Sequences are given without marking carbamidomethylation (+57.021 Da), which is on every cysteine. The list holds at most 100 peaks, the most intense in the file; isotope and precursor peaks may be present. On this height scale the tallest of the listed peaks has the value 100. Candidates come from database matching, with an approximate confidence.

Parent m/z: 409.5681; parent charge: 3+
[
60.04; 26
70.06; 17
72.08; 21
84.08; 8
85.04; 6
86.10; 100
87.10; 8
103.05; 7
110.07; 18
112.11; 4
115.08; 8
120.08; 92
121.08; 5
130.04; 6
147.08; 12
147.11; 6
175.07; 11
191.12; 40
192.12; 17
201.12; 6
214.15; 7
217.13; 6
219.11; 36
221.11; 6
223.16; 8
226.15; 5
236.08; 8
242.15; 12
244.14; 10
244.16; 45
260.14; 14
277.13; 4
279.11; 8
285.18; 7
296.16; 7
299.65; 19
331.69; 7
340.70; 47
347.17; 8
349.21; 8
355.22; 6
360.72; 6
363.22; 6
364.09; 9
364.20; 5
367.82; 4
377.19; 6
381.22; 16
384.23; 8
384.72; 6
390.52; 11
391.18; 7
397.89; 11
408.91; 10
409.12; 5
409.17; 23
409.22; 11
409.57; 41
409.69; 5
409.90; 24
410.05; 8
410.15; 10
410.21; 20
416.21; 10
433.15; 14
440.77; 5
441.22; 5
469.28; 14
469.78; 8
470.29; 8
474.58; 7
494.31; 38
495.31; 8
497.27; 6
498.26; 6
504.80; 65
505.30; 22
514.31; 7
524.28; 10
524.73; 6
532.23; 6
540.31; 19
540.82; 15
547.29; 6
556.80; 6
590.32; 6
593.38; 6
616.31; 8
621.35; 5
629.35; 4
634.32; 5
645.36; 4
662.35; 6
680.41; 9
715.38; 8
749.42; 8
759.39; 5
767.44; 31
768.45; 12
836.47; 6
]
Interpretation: FAAGISSVLHPK
Confidence: 99%
Modifications: none
Calculated monoisotopic mass: 1225.6819 Da
Mass error: +0.5 ppm
Source protein: coproporphyrinogen oxidase (L484_012704, W9S1H4)
Residues: 181-192
Stretches of unproven order: none
Annotated peaks: imm(S) (60.04), imm(P) (70.06), imm(V) (72.08), imm(K-NH3) (84.08), imm(L/I) (86.10), imm(H) (110.07), imm(F) (120.08), imm(F) isotope (121.08), internal SS-CO (147.08), y1 (147.11), internal SS (175.07), y3^2 (191.12), b2 (219.11), internal AGI (242.15), y2 (244.16), y6^2 (340.70), b4 (347.17), y3-NH3 (364.20), y3 (381.22), y8^2 (440.77), y9^2 (469.28), y4 (494.31), y4 isotope (495.31), y10^2 (504.80), y10^2 isotope (505.30), y11^2 (540.31), y11^2 isotope (540.82), b6 (547.29), y5 (593.38), b7-H2O (616.31), b7 (634.32), y6 (680.41), b8-H2O (715.38), y7-H2O (749.42), y7 (767.44)

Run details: Sampled organism(s): Morus alba. Sample conditions: material: suspension culture cells; extract: total protein, phenol extraction, tryptic digest. Digestion: trypsin. Instrument: 6550 iFunnel Q-TOF LC/MS; fragmentation: CID.